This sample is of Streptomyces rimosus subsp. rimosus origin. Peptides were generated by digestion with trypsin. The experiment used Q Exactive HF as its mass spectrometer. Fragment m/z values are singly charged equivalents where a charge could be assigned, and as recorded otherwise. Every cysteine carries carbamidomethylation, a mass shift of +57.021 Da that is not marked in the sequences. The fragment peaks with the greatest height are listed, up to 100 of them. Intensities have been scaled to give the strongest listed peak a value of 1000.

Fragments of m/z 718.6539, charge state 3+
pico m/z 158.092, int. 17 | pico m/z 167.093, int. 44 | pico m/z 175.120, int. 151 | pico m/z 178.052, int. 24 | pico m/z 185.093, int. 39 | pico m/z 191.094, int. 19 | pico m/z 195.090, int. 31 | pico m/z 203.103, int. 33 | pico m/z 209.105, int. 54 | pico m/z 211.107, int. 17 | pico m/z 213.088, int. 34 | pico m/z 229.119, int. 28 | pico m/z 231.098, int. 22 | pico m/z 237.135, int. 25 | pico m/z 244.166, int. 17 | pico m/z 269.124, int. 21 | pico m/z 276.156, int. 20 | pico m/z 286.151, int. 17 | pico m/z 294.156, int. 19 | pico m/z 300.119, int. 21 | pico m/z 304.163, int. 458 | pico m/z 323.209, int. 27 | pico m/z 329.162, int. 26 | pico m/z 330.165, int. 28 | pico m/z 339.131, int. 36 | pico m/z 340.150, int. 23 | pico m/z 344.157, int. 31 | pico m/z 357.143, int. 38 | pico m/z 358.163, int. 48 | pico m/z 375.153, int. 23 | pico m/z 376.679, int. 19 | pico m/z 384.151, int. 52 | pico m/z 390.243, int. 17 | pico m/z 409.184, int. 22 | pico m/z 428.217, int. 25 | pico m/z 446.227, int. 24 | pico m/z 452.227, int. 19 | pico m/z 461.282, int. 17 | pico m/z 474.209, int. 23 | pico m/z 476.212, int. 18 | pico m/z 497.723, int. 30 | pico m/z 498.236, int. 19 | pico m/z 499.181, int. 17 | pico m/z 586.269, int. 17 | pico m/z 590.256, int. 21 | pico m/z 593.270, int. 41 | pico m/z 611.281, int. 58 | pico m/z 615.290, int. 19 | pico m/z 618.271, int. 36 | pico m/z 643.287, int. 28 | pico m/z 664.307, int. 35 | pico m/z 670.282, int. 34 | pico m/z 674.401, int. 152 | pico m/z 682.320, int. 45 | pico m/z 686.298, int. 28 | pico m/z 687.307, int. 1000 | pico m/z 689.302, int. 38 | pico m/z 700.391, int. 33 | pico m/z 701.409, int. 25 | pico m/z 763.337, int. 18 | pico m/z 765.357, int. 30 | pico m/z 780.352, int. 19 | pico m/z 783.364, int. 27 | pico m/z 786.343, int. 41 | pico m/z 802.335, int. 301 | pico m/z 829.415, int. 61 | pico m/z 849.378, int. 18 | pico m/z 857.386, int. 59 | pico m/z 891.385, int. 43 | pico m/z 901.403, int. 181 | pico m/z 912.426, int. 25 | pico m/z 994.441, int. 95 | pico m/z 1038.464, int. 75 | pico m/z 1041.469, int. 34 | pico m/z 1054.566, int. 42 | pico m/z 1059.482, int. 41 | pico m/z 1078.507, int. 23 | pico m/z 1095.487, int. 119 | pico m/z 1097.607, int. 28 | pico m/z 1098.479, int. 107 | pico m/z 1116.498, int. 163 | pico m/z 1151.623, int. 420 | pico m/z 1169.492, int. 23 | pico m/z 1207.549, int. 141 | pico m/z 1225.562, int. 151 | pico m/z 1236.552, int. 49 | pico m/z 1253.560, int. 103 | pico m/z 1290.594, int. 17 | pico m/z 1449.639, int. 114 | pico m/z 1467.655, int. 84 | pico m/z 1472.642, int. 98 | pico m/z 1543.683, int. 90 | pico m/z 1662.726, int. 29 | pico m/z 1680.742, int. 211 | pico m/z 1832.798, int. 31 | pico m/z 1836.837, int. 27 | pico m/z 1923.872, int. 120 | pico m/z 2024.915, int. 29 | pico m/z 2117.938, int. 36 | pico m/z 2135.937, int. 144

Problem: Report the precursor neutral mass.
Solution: That works out to 2152.940 Da: (m/z − 1.00728) × 3.

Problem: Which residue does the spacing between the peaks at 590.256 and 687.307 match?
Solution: Measured gap 97.051 versus residue mass 97.053: a match to proline (P).

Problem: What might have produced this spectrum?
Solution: ETSGVHATFEGHVDPNGDER
Assignment confidence: high, 99%

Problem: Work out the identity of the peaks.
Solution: 687.307 -> y6, 304.163 -> y2, 802.335 -> y7, 1680.742 -> y15, 901.403 -> y8, 1116.498 -> b11, 1225.562 -> a12, 175.120 -> y1, 1923.872 -> y18, 1095.487 -> y10, 1449.639 -> b14-H2O, 1098.479 -> b11-H2O, 1253.560 -> b12, 1472.642 -> y13, 1543.683 -> y14, 1467.655 -> b14, 1038.464 -> y9, 611.281 -> b6, 209.105 -> HA internal, 384.151 -> DPNG internal, 682.320 -> b7, 167.093 -> GH-CO internal, 593.270 -> b6-H2O, 1059.482 -> b10, 357.143 -> b4-H2O, 618.271 -> b12-H2O++, 664.307 -> b7-H2O, 670.282 -> y6-NH3, 213.088 -> b2-H2O, 1041.469 -> b10-H2O, 203.103 -> a2, 1832.798 -> b18-H2O, 344.157 -> y6++, 195.090 -> GH internal, 765.357 -> b8-H2O, 1662.726 -> y15-H2O, 2024.915 -> y19, 686.298 -> y12++, 1836.837 -> y17, 783.364 -> b8, 912.426 -> b9-H2O, 237.135 -> VH internal, 375.153 -> b4, 409.184 -> GHVD internal, 231.098 -> b2, 300.119 -> b3-H2O, 269.124 -> PNG internal, 590.256 -> y5, 294.156 -> GVH internal, 476.212 -> y4, 763.337 -> y14-H2O++, 286.151 -> y2-H2O, 158.092 -> y1-NH3

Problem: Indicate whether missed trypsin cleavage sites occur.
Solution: No missed cleavages.